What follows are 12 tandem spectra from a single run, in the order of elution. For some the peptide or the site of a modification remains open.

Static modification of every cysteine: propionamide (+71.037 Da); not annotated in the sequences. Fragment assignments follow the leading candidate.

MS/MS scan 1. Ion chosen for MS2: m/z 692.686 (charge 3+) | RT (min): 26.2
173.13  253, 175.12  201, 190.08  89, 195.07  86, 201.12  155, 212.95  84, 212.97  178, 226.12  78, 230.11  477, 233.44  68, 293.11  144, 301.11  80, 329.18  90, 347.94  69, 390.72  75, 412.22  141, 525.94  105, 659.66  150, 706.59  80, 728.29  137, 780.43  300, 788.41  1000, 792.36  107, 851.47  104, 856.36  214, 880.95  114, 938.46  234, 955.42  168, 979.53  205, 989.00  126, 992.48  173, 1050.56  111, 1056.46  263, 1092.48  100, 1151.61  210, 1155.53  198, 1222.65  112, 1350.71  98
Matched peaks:
a2: 173.13
y1: 175.12
b2: 201.12
QP internal: 226.12
TAG internal: 230.11
N[Deamidated]GQ internal: 301.11
y7++: 390.72
y20+++: 659.66
y7: 780.43
y16++: 788.41
y8: 851.47
y18++: 880.95
y19++: 938.46
y10: 979.53
y20++: 989.00
y11: 1050.56
y12: 1151.61
y13: 1222.65
y14: 1350.71
Possible peptides:
1) VTN[Deamidated]GQPQQATAGAASGGYIKR, probability 90%

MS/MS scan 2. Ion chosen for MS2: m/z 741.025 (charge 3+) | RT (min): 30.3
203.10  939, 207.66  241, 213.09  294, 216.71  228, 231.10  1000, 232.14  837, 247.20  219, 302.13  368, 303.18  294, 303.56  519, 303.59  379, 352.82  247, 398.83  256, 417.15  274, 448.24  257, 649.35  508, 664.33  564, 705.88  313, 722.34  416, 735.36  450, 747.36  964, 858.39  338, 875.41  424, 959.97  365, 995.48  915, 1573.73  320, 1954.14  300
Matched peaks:
a2: 203.10
b2-H2O: 213.09
b2: 231.10
y2: 232.14
b3: 302.13
y7: 747.36
y8-NH3: 858.39
y8: 875.41
y17++: 959.97
y18++: 995.48
Possible peptides:
1) TEADAEKTLEEKQGTEIDGR picked at isotope +1, probability 90%

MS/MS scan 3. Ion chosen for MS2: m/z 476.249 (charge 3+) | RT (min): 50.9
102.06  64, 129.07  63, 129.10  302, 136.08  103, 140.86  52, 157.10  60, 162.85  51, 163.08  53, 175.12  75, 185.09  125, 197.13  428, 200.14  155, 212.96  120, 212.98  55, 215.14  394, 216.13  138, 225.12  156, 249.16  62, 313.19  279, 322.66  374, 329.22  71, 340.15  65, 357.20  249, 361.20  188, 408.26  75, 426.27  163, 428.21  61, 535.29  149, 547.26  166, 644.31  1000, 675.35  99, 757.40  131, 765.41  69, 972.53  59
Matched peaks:
a1: 102.06
PS-CO internal: 157.10
y1: 175.12
PS internal: 185.09
a2: 215.14
SK internal: 216.13
b2-H2O: 225.12
PSK internal: 313.19
y5++: 322.66
b3-H2O: 340.15
y9+++: 357.20
y2: 361.20
PSKI internal: 426.27
y9++: 535.29
y4: 547.26
y5: 644.31
y6: 757.40
b7-H2O: 765.41
y8: 972.53
Possible peptides:
1) EIDPSKIPGEWR, probability 99%

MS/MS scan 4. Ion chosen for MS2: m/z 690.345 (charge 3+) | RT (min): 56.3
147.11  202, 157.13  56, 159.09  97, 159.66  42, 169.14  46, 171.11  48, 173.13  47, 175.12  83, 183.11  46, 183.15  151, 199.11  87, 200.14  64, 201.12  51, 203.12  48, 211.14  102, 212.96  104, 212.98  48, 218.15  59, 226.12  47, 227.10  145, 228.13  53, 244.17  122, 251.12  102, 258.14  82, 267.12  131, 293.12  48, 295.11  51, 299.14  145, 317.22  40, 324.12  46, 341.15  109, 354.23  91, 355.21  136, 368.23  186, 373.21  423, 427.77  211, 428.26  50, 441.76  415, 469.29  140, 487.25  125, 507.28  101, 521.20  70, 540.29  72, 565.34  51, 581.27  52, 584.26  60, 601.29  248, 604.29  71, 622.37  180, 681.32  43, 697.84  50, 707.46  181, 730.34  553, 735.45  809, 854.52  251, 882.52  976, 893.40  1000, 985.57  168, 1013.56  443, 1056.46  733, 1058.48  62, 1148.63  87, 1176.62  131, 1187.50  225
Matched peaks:
y1: 147.11
a2: 171.11
PI-CO internal: 183.15
b2: 199.11
PI internal: 211.14
PE internal: 227.10
y2-H2O: 258.14
MY-CO internal: 267.12
YE internal: 293.12
MY internal: 295.11
NPE internal: 341.15
b3: 355.21
b7++: 368.23
y3: 373.21
b8++: 441.76
y4: 487.25
b9++: 507.28
YENN internal: 521.20
b5: 565.34
y5: 601.29
b6: 622.37
a7: 707.46
y6: 730.34
b7: 735.45
b8: 882.52
y7: 893.40
a9: 985.57
b9: 1013.56
y8: 1056.46
a10: 1148.63
b10: 1176.62
y9: 1187.50
Possible peptides:
1) PTRPIGLFMYYENNPEK, probability 99%

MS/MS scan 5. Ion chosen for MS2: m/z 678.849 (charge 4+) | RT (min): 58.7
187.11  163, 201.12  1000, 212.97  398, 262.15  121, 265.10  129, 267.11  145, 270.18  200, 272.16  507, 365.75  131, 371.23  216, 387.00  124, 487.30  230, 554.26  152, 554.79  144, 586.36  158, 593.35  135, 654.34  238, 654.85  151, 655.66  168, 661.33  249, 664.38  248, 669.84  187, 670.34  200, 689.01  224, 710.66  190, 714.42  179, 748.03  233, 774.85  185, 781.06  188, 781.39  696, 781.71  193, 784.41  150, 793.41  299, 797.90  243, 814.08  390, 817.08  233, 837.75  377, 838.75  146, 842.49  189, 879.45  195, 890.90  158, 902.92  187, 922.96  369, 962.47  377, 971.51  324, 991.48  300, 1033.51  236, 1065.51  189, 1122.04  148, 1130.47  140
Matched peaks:
b2: 201.12
HE internal: 267.11
AVV internal: 270.18
b3: 272.16
b4: 371.23
y5: 487.30
y10++: 554.79
y6: 586.36
y12++: 654.34
y17+++: 661.33
y7: 714.42
y19+++: 748.03
y20+++: 781.06
y20+++ M+1: 781.39
b14-H2O++: 793.41
y14++: 797.90
y21+++: 814.08
y22+++: 837.75
y8: 842.49
y15++: 879.45
y16++: 922.96
y9: 971.51
y17++: 991.48
Possible peptides:
1) SLAVVLM[Oxidation]HSYTWAQHEQQVGALAR picked at isotope +1, probability 98%

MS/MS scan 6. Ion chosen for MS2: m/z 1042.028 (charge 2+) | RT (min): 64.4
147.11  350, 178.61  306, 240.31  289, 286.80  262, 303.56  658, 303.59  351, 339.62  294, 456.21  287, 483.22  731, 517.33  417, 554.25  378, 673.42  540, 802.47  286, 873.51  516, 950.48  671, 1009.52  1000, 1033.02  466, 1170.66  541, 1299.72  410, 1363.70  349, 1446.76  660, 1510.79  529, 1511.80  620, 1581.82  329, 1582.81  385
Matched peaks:
y1: 147.11
b5-H2O: 483.22
y4: 517.33
b6-H2O: 554.25
y6: 673.42
y7: 802.47
y8: 873.51
precursor-NH3++: 1033.02
y12-CH4SO: 1299.72
y12: 1363.70
y13: 1510.79
y13 M+1: 1511.80
y14: 1581.82
Possible peptides:
1) ESVNAAFEM[Oxidation]TLAEGVKLEK picked at isotope +1, probability 90%

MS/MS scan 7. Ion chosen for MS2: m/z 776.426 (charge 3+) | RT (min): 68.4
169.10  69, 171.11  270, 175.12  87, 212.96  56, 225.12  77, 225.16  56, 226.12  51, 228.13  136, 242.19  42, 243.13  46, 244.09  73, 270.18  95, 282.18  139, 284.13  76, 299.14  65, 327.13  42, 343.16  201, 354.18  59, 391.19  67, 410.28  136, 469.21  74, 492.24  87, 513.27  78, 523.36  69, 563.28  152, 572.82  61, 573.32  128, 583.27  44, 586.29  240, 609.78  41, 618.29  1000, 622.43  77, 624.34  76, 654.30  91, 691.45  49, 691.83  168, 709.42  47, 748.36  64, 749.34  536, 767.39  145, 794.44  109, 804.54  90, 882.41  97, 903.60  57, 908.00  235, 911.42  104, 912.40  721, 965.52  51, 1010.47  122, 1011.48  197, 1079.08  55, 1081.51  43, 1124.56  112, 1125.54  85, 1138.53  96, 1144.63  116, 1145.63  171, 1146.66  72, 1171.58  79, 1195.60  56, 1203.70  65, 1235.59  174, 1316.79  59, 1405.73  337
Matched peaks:
PA internal: 169.10
b2: 171.11
y1: 175.12
VQ internal: 228.13
a3: 242.19
QD internal: 244.09
b3: 270.18
PAL internal: 282.18
DPA internal: 284.13
VQD internal: 343.16
y3: 391.19
PALK internal: 410.28
y4: 492.24
b5: 513.27
y5: 563.28
y7: 749.34
b8: 794.44
y17++: 908.00
y8: 912.40
y18++: 965.52
y9: 1011.48
y20++: 1079.08
y10: 1124.56
y11: 1195.60
b12: 1203.70
b13: 1316.79
y13: 1405.73
Possible peptides:
1) AVVQDPALKPLALVYGEATSQ[Deamidated]R, probability 95%

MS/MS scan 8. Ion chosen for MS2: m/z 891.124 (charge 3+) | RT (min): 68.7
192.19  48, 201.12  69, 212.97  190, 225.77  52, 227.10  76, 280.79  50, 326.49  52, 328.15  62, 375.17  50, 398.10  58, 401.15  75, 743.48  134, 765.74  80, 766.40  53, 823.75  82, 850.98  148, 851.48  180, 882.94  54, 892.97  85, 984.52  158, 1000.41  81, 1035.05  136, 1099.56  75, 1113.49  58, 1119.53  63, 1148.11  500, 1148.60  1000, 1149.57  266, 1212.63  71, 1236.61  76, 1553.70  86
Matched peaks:
b2: 201.12
b3: 375.17
CPE internal: 401.15
y7: 743.48
y20+++: 765.74
y21+++: 823.75
y17++: 984.52
y18++: 1035.05
y19++: 1099.56
y20++: 1148.11
Possible peptides:
1) SLCPETWPTWTGRPQDGVTVLVR picked at isotope +2, probability 90%

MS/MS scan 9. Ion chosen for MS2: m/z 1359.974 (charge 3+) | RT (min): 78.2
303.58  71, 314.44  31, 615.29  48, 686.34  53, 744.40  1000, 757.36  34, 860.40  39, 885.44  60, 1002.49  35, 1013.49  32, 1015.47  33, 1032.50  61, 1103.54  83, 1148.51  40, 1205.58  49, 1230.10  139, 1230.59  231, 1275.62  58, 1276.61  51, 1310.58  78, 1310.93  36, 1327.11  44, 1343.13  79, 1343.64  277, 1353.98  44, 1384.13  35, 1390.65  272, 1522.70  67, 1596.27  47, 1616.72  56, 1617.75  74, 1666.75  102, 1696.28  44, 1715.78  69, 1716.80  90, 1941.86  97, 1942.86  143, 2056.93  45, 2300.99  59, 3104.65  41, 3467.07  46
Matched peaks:
b5: 615.29
b6: 686.34
y6: 744.40
b7: 757.36
b8: 885.44
b9-NH3: 1015.47
b9: 1032.50
b10: 1103.54
y9: 1148.51
y20++: 1230.59
b12: 1275.62
y22++: 1343.64
b13: 1390.65
y26++: 1522.70
b15: 1616.72
b29++: 1666.75
b34-NH3++: 1942.86
Possible peptides:
1) KEIEDAAQFATADPEPPLEELGYHIYCN[Deamidated]DPPFEVR picked at isotope +2, probability 75%
2) KEIEDAAQFATADPEPPLEELGYHIYCNDPPFEVR picked at isotope +3, probability 15%
A deamidated peptide is hard to tell from a heavier isotope of the unmodified one.

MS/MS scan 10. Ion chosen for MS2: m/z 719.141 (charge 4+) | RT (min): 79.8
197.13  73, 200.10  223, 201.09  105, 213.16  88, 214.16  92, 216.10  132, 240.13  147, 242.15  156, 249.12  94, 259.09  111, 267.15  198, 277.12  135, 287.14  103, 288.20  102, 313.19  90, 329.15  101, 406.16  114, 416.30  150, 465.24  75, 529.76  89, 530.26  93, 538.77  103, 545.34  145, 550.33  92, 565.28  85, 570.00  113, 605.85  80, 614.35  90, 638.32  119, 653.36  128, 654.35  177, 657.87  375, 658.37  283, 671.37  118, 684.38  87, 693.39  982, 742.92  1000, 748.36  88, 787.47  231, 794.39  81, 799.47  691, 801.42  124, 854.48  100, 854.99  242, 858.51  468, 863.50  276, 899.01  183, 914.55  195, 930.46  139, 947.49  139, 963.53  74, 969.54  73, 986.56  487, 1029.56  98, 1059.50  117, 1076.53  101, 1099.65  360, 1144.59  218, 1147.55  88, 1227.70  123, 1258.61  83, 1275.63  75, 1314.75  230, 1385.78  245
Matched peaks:
AQ internal: 200.10
AE internal: 201.09
LV internal: 213.16
QL-CO internal: 214.16
SQ internal: 216.10
b2-NH3: 240.13
QL internal: 242.15
EF-CO internal: 249.12
EE internal: 259.09
EF internal: 277.12
ASQ internal: 287.14
y2: 288.20
AQL internal: 313.19
EAQ internal: 329.15
EFE internal: 406.16
y3: 416.30
b8-H2O++: 465.24
b9-H2O++: 529.76
b9-NH3++: 530.26
b9++: 538.77
y4: 545.34
y9++: 550.33
b10-H2O++: 565.28
y10-NH3++: 605.85
y10++: 614.35
b11++: 638.32
b6-H2O: 653.36
b6-NH3: 654.35
y11++: 657.87
b6: 671.37
y12-H2O++: 684.38
y12++: 693.39
y13++: 742.92
y6: 787.47
y14++: 799.47
y21+++: 801.42
y15-H2O++: 854.48
y15-NH3++: 854.99
y7: 858.51
y15++: 863.50
y16++: 899.01
b8-NH3: 930.46
b8: 947.49
y17++: 963.53
y8-NH3: 969.54
y8: 986.56
b9-NH3: 1059.50
b9: 1076.53
y9: 1099.65
b10: 1147.55
y10: 1227.70
b11-NH3: 1258.61
b11: 1275.63
y11: 1314.75
y12: 1385.78
Possible peptides:
1) QKLTAEFEEAQLVASQLQAELEKLR picked at isotope +1, probability 99%

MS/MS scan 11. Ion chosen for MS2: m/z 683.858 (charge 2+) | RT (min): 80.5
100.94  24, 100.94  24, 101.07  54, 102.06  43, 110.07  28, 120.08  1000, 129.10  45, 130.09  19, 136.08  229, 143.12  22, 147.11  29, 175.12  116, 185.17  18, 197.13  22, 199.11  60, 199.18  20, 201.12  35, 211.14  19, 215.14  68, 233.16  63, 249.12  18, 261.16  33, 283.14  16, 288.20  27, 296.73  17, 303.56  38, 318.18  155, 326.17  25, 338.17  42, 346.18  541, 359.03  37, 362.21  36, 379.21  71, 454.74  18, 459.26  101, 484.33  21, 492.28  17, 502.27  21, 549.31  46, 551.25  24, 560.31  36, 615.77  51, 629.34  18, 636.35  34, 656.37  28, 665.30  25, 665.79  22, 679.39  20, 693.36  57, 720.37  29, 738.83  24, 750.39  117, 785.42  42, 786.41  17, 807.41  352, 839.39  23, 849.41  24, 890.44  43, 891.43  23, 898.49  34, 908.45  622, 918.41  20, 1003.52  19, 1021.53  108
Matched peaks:
Imm-F: 120.08
y1: 175.12
IT-H2O internal: 197.13
b2: 199.11
IT internal: 215.14
FI-CO internal: 233.16
FI internal: 261.16
a3: 318.18
b3: 346.18
FIT internal: 362.21
y3: 379.21
y10++: 454.74
b4: 459.26
y11-H2O++: 502.27
y5: 549.31
b5: 560.31
y6: 636.35
y7: 693.36
y8: 750.39
y9: 807.41
y10-H2O: 890.44
y10-NH3: 891.43
y10: 908.45
y11-H2O: 1003.52
y11: 1021.53
Possible peptides:
1) [Formyl]-VAFITGGGSGIGFR, probability 90%

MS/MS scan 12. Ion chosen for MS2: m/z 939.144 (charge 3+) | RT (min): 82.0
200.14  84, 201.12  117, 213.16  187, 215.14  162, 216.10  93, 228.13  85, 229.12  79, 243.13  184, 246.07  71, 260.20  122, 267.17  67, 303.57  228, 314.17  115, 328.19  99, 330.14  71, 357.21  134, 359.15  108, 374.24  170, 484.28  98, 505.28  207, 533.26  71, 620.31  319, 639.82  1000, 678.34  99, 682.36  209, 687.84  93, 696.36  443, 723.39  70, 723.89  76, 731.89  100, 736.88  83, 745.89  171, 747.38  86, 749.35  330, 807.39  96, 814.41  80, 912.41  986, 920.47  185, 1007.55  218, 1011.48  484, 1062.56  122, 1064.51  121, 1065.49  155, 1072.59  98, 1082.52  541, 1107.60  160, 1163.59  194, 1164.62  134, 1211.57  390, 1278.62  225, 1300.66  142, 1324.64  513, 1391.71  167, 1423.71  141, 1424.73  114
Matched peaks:
NL-CO internal: 200.14
LS internal: 201.12
LV internal: 213.16
b2: 215.14
NL internal: 228.13
DL internal: 229.12
EL internal: 243.13
y2: 260.20
IEA internal: 314.17
VDL internal: 328.19
y3-NH3: 357.21
SGVD internal: 359.15
y3: 374.24
y4: 505.28
y5: 620.31
b12++: 639.82
b6: 678.34
b13-NH3++: 687.84
b13++: 696.36
b14-H2O++: 736.88
b14++: 745.89
y6: 749.35
b7: 807.39
y7: 912.41
b8: 920.47
y8: 1011.48
b10: 1064.51
y9-NH3: 1065.49
y9: 1082.52
b11: 1163.59
y10: 1211.57
b12: 1278.62
y23++: 1300.66
y11: 1324.64
b13: 1391.71
y12: 1423.71
Possible peptides:
1) LTTSM[Oxidation]KELSGVDLVIEAVYEDMNLK picked at isotope +1, probability 99%

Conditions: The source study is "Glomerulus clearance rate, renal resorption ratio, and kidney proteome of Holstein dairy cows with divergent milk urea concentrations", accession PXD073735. Species sampled: Bos taurus. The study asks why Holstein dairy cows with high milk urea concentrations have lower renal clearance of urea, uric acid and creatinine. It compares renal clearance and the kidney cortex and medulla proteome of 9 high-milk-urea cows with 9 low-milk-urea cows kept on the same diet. Sample conditions: strain: German Holstein; material: kidney cortex and medulla; medium: total mixed ration, 15% crude protein. Protease: trypsin. Acquired on Q Exactive HF.